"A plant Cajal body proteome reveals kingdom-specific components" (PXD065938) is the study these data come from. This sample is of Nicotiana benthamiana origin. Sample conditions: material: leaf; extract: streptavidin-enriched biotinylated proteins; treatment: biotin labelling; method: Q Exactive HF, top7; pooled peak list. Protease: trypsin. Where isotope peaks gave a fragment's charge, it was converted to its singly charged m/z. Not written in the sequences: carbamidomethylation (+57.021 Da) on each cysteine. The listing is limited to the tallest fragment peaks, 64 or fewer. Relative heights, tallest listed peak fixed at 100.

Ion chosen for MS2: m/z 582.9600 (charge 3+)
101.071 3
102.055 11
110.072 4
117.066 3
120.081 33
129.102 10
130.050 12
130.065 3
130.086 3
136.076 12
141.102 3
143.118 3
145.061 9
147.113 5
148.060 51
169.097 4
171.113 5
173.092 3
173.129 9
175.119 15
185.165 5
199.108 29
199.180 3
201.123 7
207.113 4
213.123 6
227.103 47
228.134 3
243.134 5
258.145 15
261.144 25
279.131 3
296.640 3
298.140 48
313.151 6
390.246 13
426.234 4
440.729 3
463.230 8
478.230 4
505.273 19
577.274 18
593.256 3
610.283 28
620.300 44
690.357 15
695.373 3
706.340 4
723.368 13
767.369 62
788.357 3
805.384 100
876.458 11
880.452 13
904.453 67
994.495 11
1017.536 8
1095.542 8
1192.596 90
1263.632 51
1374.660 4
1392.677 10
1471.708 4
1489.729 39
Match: SGLPEAPTNLFDDSKR, 0.99
Calculated monoisotopic mass: 1745.8584 Da | Error: -0.1 ppm | Share of listed intensity explained: 60% | Bond coverage: 13 of 15 | Residues whose order the peaks leave open: S1-G2, S14-K15
Peaks accounted for: imm(E) (102.06); a2 (117.07); imm(F) (120.08); int AP-CO (141.10); int GL-CO (143.12); b2 (145.06); int AP (169.10); int GL (171.11); y1 (175.12); int PT (199.11); int PE (227.10); int NL (228.13); b3 (258.15); int PEA (298.14); int PTN (313.15); y3 (390.25); int PTNL (426.23); y7^2 (440.73); y4 (505.27); int PEAPTN (610.28); y5 (620.30); y6 (767.37); y7 (880.45); y8 (994.50); y9 (1095.54); y10 (1192.60); y11 (1263.63); y12-H2O (1374.66); y12 (1392.68); y13-H2O (1471.71); y13 (1489.73)